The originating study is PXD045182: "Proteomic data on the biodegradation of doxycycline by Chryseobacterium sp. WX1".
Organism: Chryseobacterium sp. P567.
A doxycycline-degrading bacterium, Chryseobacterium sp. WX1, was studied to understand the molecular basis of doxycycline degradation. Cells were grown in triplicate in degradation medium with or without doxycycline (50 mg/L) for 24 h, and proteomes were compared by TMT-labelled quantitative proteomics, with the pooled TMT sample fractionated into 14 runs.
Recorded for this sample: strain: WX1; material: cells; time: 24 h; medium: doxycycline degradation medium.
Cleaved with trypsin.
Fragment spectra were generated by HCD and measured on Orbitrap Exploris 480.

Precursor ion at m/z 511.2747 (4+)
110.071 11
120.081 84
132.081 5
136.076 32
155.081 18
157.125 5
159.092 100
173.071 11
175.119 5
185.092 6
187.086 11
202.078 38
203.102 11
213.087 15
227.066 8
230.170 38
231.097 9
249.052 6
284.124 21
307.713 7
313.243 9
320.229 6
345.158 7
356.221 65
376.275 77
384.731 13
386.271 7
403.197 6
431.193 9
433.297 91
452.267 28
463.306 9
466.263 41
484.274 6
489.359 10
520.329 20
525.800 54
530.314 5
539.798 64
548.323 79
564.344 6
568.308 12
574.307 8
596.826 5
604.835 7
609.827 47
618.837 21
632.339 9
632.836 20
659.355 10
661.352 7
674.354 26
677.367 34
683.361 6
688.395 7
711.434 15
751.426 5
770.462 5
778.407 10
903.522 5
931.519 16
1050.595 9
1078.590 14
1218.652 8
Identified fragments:
376.275 y1 +K[+229.1629]
433.297 y2 +G
548.323 y3 +D
677.367 y4 +E
778.407 y5 +T
386.271 b1 +[+229.1629]-R
711.434 b4 +PLN[+0.9840]
356.221 b4²⁺
384.731 b5²⁺ +G
931.519 b6 +Y
466.263 b6²⁺
1078.590 b7 +F
539.798 b7²⁺
632.836 b8²⁺ +W
683.361 b9²⁺ +T
530.314 y3-H2O
659.355 y4-H2O
751.426 b5-NH3
674.354 b9-H2O²⁺
903.522 a6
1050.595 a7
203.102 int. TE-CO
213.087 int. TE-H2O
231.097 int. TE
120.081 F immonium
136.076 Y immonium
159.092 W immonium
230.170 tag ion
Top candidate: [+229.1629]-RPLN[+0.9840]GYFWTEDGK[+229.1629] [probable]
Elemental formula: C89[13C]8H142N20[15N]2O26 | Monoisotopic mass: 2041.0675 Da | Share of listed intensity explained: 66% | Bonds covered: 10 of 12 | Source protein: S9 family peptidase (EU348_11230, A0A411DMX8) | Precursor neutral mass: 2041.070 Da | Order taken from the database: P2-N4